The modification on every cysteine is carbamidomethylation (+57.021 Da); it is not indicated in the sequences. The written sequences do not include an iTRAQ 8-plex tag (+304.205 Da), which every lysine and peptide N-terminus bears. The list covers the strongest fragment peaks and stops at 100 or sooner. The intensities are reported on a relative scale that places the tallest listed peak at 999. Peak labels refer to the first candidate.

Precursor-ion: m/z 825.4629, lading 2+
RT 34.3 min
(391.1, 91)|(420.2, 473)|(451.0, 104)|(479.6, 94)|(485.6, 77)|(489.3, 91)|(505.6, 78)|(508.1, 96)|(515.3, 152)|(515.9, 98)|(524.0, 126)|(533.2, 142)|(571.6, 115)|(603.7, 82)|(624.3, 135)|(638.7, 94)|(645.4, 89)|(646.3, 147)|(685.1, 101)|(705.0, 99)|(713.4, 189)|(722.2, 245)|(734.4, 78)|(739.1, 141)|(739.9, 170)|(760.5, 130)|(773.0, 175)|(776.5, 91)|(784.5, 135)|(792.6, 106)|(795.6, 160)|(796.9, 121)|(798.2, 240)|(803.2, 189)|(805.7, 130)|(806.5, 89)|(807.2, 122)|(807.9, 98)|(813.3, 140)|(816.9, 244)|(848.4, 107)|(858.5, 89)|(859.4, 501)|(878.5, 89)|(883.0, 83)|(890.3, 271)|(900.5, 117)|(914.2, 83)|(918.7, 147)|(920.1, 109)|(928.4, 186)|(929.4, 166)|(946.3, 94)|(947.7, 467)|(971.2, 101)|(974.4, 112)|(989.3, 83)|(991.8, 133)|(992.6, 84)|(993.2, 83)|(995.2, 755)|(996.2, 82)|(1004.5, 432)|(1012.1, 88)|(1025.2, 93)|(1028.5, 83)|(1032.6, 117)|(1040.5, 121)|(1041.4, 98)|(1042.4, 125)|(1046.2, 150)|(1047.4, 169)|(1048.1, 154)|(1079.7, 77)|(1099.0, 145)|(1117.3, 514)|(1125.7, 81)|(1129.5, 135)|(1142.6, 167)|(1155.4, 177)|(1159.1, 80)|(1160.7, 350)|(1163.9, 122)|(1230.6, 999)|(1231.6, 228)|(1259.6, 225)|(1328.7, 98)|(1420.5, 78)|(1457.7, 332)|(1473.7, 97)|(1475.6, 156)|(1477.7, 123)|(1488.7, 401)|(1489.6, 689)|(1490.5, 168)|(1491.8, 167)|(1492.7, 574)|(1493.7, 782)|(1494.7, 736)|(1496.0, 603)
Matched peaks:
- y3 +SER, 391.1
- y7, 890.3
- y8 +N, 1004.5
- y9 +I, 1117.3
- y10 +I, 1230.6
- b1 +D, 420.2
- b2 +I, 533.2
- b3 +I, 646.3
- b4 +N, 760.5
- b5 +W, 946.3
- b6 +T, 1047.4
- b7 +I, 1160.7
- b8 +V, 1259.6
- b10 +SE, 1475.6
- b2-H2O, 515.3
- b5-H2O, 928.4
- b7-H2O, 1142.6
- b9-H2O, 1328.7
- b10-H2O, 1457.7
- a2, 505.6
- y10 13C, 1231.6
Peptide call: DIINWTIVSER - 0.99
Elemental formula: C67[13C]7H120N19[15N]O22; Bond coverage: 9 of 10; From protein: DNA-binding protein REB1 (REB1, P21538); Protein positions: 689-699; Protein's organism: Saccharomyces cerevisiae; Order not shown by the fragments: S9-E10

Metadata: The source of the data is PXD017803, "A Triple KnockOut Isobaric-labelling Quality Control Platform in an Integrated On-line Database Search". Origin (species): Saccharomyces cerevisiae. The study presents a quality control platform for isobaric-tag (TMTpro) quantification built on a Triple Knock-Out yeast digest standard, in which knockout channels reveal ratio compression from ion interference. Labelled standard digests are acquired with different acquisition methods to compare interference and instrument performance. Proteins were digested with trypsin. The experiment used CID for fragmentation. Fragment masses are of low resolution, good to about 0.5 m/z.